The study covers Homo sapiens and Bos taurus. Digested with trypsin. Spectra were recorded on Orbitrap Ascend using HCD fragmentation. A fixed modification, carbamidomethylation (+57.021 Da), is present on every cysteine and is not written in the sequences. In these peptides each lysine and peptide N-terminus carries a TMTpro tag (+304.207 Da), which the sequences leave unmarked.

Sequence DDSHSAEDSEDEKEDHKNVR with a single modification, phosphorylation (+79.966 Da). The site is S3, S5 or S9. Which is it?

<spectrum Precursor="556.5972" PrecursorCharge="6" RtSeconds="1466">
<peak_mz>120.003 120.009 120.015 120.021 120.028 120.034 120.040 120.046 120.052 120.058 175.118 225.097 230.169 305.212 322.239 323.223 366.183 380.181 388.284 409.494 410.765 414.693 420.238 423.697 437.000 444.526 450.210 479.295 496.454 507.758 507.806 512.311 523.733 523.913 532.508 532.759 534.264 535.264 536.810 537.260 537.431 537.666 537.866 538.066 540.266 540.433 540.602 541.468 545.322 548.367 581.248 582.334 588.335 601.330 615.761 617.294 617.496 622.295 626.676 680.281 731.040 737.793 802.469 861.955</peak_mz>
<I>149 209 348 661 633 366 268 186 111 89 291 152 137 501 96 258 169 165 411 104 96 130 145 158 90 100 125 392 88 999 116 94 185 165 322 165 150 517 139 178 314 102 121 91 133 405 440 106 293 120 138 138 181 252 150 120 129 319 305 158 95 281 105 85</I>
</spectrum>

The modified site is S9, giving DDSHSAEDS[Phospho]EDEKEDHKNVR. Ion(s) b5 2+ at 423.697, b7 2+ at 523.733 and b8 2+ at 581.248: match for S9, no match for S5. b4 2+ at 380.181, b7 2+ at 523.733 and b3 at 622.295 will fit S9 but will not fit S3.

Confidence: strong
Not ruled out: DDSHS[Phospho]AEDSEDEKEDHKNVR (very weak)
Identified fragments, taking the likeliest candidate: 175.118 (y1) | 305.212 (intact tag) | 380.181 (b4 2+) | 410.765 (y4 2+) | 414.693 (b5-H2O 2+) | 420.238 (b1) | 423.697 (b5 2+) | 450.210 (b6-H2O 2+) | 479.295 (y5 2+) | 523.733 (b7 2+) | 535.264 (b2) | 536.810 (y6 2+) | 540.266 (p-H3PO4 6+) | 540.433 (p-H3PO4 6+ isotope) | 540.602 (p-H3PO4 6+ 2nd isotope) | 545.322 (y8 3+) | 581.248 (b8 2+) | 588.335 (y9 3+) | 601.330 (y7 2+) | 615.761 (b9-H3PO4 2+) | 622.295 (b3) | 626.676 (y10 3+) | 680.281 (b10-H3PO4 2+) | 737.793 (b11-H3PO4 2+)